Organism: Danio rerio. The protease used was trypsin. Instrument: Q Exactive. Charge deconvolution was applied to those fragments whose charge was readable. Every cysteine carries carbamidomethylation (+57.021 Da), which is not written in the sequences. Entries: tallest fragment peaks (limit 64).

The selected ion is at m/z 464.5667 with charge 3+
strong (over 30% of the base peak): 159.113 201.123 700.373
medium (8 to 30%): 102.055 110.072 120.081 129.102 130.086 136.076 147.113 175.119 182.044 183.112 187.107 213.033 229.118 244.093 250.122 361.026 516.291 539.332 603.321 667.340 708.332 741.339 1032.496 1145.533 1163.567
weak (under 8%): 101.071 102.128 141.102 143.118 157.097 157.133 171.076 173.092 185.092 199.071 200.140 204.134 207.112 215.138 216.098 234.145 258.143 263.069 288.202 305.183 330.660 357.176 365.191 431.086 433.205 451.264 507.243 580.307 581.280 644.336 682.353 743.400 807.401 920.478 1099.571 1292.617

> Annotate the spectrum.
y1 (147.11); y5 (708.33); y6 (807.40); y7 (920.48); y9 (1163.57); y10 (1292.62); b2 (229.12); y1-H2O (129.10); y1-NH3 (130.09); y5-CH4SO (644.34); y6-CH4SO (743.40); y8-NH3 (1032.50); y9-CH4SO (1099.57); a2 (201.12); NEL internal (357.18); imm(E) (102.06)

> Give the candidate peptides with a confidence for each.
VENELVEM[+15.9949]ERK (prob. 99%)

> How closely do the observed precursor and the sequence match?
Compared with the calculated m/z (464.5660), the error amounts to +1.5 ppm.

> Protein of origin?
Myosin-10 isoform X1 (myh10, A0A8M3BA62), residues 912 to 922.

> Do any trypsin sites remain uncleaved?
The missed-cleavage count is 1, with no cut after R10.